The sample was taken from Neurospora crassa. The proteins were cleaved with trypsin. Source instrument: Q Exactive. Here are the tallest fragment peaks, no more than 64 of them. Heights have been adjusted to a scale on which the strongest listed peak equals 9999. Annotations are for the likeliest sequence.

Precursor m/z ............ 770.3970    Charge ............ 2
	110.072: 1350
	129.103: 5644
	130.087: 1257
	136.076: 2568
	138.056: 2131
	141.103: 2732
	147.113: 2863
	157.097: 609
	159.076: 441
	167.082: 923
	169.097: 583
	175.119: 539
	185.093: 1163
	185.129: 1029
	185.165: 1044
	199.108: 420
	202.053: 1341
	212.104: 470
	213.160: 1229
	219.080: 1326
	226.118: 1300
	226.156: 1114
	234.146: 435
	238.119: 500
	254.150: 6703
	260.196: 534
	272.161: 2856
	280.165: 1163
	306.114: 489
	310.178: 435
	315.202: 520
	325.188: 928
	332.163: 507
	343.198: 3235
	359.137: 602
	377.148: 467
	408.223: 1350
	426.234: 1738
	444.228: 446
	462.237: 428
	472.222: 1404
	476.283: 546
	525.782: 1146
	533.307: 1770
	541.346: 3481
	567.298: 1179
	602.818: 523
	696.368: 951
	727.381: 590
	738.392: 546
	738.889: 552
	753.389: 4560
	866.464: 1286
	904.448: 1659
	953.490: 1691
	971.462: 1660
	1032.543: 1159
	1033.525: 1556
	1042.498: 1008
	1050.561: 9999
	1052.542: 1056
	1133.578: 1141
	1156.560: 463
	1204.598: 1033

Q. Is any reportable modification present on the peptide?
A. Yes, the peptide is modified: oxidation on M5.

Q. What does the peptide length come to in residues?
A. Residue count: 15.

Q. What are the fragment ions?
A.
ion	m/z
y1 +K	147.113
y4 +SNK	476.283
y5 +G	533.307
y6 +Y	696.368
y7 +G	753.389
y10 +PSI	1050.561
y10^2+	525.782
b2 +GT	159.076
b3 +L	272.161
b4 +A	343.198
y1-H2O	129.103
y1-NH3	130.087
y10-H2O	1032.543
y10-NH3	1033.525
b3-H2O	254.150
b4-H2O	325.188
b5-CH4SO	426.234
b5-H2O	472.222
a4	315.202
parent-CH4SO^2+	738.392
internal PS-CO	157.097
internal PS-H2O	167.082
internal PS	185.093
internal LA	185.129
internal AM[+15.9949]	219.080
internal LAM[+15.9949]	332.163
immonium Y	136.076
parent-CH4SO^2+ M+1	738.889

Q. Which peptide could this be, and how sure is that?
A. GTLAM[+15.9949]PSIGYGSNKK
Match confidence: 0.99